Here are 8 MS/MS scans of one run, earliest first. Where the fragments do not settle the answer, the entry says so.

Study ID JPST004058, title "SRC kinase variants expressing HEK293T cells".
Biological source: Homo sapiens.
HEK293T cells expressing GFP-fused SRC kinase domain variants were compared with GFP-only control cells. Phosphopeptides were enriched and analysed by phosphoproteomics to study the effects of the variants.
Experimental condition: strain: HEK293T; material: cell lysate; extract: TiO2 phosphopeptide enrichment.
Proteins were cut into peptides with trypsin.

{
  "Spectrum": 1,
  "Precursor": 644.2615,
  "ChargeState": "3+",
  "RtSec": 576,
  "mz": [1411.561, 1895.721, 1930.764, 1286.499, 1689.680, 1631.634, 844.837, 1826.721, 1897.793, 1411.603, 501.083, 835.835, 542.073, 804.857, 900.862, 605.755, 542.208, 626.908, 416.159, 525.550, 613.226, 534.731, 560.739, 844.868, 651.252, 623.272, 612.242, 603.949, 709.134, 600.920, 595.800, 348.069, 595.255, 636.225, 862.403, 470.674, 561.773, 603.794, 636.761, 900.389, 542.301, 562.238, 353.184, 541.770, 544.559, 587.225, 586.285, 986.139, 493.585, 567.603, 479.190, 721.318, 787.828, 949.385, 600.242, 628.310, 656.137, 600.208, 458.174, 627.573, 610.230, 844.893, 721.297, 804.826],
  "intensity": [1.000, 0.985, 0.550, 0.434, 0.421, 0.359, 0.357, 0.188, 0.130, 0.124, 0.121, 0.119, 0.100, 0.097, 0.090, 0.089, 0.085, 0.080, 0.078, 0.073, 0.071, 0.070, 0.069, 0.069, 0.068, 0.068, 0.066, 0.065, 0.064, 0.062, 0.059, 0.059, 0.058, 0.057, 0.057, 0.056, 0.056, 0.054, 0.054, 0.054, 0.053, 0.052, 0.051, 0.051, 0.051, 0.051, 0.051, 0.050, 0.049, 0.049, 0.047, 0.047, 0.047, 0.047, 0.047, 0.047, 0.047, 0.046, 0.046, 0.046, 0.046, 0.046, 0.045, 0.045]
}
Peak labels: 949.39 y8 | 562.24 y10^2+ +SS | 605.76 y11^2+ +S | 1411.56 y14 +GGS | 787.83 y15^2+ +Y | 1631.63 y16 +G | 544.56 y16^3+ | 844.84 y17^2+ +G | 721.30 b8 | 835.84 y17-18^2+
Best hit: NQGGYGGSSSSSSY(ph)GSGRR (confidence 85%)
Calculated monoisotopic mass: 1929.7603 Da
Bonds covered: 7 of 18
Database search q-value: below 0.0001

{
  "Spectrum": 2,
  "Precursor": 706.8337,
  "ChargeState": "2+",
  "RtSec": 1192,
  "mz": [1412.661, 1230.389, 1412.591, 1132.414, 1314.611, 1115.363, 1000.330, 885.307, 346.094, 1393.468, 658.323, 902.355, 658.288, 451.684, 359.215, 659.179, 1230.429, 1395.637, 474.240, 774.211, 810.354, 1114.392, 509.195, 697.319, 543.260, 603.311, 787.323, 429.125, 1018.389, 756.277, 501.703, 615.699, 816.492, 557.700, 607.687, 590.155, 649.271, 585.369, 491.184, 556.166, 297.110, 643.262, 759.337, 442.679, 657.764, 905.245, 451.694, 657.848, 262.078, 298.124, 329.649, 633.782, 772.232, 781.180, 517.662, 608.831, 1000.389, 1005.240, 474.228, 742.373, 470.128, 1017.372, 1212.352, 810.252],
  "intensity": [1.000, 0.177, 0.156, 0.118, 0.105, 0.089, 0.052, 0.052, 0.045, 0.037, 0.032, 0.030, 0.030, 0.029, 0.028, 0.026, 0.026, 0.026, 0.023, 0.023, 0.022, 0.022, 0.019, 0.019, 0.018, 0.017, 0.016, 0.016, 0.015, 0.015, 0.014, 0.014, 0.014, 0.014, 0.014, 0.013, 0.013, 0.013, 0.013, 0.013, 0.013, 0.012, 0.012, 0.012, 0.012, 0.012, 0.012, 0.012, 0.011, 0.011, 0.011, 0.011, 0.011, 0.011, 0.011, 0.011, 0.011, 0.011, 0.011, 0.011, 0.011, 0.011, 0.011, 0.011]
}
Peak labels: 603.31 y6 | 810.35 b6 | 633.78 b11^2+ | 657.85 prec-98^2+ | 1412.66 prec
Best hit: RY(ph)ELPAPSSGQK (confidence 60%)

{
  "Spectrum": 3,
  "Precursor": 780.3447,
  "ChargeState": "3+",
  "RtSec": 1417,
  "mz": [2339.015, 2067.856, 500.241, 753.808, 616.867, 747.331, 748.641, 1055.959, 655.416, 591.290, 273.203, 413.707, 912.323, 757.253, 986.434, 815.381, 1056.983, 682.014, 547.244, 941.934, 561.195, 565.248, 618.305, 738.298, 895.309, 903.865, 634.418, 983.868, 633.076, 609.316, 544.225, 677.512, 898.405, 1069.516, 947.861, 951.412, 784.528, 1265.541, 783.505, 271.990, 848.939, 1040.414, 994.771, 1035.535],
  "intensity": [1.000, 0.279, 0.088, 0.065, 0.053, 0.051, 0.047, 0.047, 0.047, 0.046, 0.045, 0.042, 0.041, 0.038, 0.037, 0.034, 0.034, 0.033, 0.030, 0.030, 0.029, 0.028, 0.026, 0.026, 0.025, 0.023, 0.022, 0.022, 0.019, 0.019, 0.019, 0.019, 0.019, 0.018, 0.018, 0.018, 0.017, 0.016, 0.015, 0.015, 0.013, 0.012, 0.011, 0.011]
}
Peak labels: 815.38 y7 | 500.24 y9^2+ +PS | 1055.96 y18^2+ | 2067.86 b18 | 591.29 y11-98^2+ | 753.81 b13-18^2+ | 903.87 b16-17^2+ | 2339.02 prec | 544.23 PTTED internal
Best hit: MPTQSEEEKLS(ph)PSPTTEDPR (confidence 85%)
Calculated monoisotopic mass: 2338.0036 Da
Bonds covered: 4 of 19

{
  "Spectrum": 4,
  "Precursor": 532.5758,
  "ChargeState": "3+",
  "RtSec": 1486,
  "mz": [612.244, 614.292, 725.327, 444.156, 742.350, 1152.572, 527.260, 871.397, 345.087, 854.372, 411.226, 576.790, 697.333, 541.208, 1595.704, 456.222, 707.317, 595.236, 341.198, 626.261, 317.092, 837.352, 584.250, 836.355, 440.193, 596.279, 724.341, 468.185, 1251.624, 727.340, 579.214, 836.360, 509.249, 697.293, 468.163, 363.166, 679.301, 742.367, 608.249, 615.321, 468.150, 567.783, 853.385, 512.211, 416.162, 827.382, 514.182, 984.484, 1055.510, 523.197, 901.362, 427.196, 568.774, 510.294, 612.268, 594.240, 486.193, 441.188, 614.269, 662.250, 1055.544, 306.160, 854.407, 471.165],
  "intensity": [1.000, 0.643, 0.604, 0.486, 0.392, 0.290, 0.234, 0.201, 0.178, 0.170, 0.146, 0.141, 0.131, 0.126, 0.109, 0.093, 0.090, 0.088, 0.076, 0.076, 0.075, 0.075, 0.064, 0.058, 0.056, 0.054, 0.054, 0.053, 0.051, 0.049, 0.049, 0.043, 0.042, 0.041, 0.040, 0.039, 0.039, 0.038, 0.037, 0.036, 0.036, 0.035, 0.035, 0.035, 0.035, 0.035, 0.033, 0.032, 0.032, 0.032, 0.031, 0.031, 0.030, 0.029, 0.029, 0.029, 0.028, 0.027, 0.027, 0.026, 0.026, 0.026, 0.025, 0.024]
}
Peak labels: 341.20 y3 +GHK | 456.22 y4 +D | 527.26 y5 +A | 614.29 y6 +S | 742.35 y7 +Q | 871.40 y8 +E | 984.48 y9 +L | 1055.51 y10 +A | 1152.57 y11 +P | 576.79 y11^2+ | 1251.62 y12 +V | 345.09 b2 +TY(ph) | 444.16 b3 +V | 541.21 b4 +P | 612.24 b5 +A | 725.33 b6 +L | 854.37 b7 +E | 509.25 y5-18 | 596.28 y6-18 | 724.34 y7-18 | 363.17 y7-17^2+ | 853.39 y8-18 | 427.20 y8-18^2+ | 567.78 y11-18^2+ | 523.20 b4-18 | 594.24 b5-18 | 707.32 b6-18 | 836.36 b7-18 | 317.09 a2 | 416.16 a3 | 584.25 a5 | 697.33 a6 | 411.23 PALE internal
Best hit: TY(ph)VPALEQSADGHK (confidence 99%)
Calculated monoisotopic mass: 1594.7029 Da
Bonds covered: 10 of 13

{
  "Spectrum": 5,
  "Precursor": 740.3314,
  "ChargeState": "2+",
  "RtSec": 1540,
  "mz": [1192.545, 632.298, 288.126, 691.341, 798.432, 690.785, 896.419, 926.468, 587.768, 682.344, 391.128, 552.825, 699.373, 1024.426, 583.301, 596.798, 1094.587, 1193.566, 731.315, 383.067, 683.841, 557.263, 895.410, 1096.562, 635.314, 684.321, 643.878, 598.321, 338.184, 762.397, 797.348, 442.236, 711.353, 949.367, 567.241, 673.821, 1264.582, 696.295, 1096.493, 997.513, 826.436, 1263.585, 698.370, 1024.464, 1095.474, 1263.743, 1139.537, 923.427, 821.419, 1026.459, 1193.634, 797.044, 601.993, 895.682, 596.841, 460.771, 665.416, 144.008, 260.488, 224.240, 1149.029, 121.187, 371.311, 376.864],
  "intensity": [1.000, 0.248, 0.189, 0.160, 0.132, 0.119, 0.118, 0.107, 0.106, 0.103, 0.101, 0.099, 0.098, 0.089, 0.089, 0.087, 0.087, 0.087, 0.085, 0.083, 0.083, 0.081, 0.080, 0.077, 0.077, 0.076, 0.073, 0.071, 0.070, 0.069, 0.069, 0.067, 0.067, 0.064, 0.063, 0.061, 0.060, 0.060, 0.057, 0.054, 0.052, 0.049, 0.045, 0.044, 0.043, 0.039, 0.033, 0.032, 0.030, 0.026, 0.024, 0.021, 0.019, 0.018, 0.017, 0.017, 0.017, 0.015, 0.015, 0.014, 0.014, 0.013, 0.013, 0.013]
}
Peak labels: 895.41 y7 | 1024.46 y8 +E | 1095.47 y9 +A | 1192.55 y10 +P | 1263.59 y11 +A | 632.30 y11^2+ | 684.32 b7 | 698.37 y6-98 | 926.47 y8-98 | 997.51 y9-98 | 587.77 y10-18^2+ | 583.30 y11-98^2+ | 567.24 b6-18 | 691.34 prec-98^2+ | 731.32 prec-18^2+ | 338.18 VTH internal | 635.31 PAEVTH internal | 1264.58 y11 isotope
Best hit: SEAPAEVTHFS(ph)PK (confidence 85%) or SEAPAEVT(ph)HFSPK (confidence 10%)
The peaks do not settle the modification site.
Calculated monoisotopic mass: 1478.6443 Da
Bonds covered: 6 of 12

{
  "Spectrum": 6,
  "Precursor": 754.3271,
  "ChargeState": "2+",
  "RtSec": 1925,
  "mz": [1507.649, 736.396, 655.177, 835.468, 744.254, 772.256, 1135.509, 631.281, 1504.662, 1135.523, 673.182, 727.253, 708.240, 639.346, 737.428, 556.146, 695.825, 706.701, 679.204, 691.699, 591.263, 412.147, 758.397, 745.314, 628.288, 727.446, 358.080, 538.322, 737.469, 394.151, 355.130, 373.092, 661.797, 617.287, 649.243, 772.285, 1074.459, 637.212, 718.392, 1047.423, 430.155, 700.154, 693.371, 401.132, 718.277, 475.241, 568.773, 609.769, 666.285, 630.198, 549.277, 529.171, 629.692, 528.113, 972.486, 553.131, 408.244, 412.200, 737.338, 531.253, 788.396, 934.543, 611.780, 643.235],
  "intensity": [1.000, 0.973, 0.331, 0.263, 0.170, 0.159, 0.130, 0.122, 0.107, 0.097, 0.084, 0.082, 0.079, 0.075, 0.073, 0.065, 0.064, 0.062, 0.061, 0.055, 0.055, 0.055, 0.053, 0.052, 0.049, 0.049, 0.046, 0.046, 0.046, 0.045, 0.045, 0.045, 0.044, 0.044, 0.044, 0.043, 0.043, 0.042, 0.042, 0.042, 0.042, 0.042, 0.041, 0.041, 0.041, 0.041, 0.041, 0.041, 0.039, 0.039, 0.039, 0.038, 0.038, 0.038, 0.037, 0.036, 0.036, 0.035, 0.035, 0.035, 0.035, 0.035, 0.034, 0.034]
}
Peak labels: 639.35 y5 | 736.40 y6 +P | 835.47 y7 +V | 1135.52 y9 +GY(ph) | 430.16 b5 | 673.18 b6 +Y(ph) | 772.26 b7 +V | 718.39 y6-18 | 355.13 b4-18 | 412.15 b5-18 | 655.18 b6-18 | 745.31 prec-18^2+ | 1507.65 prec | 529.17 EGY(ph)V internal
Best hit: EGGEGY(ph)VPTSYLR (confidence 90%)
Calculated monoisotopic mass: 1506.6392 Da
Bonds covered: 5 of 12
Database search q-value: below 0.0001

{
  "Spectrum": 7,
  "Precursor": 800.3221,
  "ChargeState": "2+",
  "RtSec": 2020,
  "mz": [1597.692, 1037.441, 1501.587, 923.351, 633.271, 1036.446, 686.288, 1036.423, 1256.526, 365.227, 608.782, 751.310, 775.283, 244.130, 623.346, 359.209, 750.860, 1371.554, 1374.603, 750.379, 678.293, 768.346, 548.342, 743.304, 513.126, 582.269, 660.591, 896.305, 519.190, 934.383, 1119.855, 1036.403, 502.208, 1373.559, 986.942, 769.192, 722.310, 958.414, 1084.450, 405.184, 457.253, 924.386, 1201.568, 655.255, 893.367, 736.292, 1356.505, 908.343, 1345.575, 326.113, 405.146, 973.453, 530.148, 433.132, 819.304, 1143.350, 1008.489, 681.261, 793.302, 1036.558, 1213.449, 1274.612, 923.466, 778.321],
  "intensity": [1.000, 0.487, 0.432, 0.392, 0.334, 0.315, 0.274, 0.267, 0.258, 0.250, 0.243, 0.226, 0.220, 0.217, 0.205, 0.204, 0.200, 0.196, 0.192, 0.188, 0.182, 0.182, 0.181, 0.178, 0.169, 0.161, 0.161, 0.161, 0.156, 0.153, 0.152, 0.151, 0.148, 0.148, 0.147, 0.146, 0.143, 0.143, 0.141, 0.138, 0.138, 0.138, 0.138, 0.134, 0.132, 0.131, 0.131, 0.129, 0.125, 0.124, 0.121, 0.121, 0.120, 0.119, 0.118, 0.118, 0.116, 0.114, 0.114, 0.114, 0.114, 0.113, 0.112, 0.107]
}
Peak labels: 923.35 y7 | 1036.45 y8 +I | 1256.53 y10 +GY | 1371.55 y11 +D | 686.29 y11^2+ | 743.30 y12^2+ +N | 326.11 b3-18 | 775.28 b7-17
Best hit: NNDGYIDY(ph)AEFAK (confidence 90%)
Calculated monoisotopic mass: 1598.6290 Da
Bonds covered: 5 of 12
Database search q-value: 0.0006

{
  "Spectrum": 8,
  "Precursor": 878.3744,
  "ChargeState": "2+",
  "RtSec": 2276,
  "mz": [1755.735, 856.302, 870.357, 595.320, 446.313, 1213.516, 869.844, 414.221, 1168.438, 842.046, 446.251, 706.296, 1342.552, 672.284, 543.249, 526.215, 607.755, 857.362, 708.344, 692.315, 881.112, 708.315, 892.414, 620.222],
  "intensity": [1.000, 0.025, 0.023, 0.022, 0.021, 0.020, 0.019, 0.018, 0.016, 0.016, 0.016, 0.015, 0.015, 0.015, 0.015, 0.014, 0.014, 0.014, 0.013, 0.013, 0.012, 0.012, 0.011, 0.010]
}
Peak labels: 446.25 y3 +RDR | 708.34 y5 +DF | 1213.52 y8 +YVY(ph) | 1342.55 y9 +E | 543.25 b5 | 706.30 b6 +Y | 526.22 b5-17 | 869.84 prec-17^2+
Best hit: NAVEEYVY(ph)DFRDR (confidence 75%) or NAVEEY(ph)VYDFRDR (confidence 15%)
The peaks do not settle the modification site.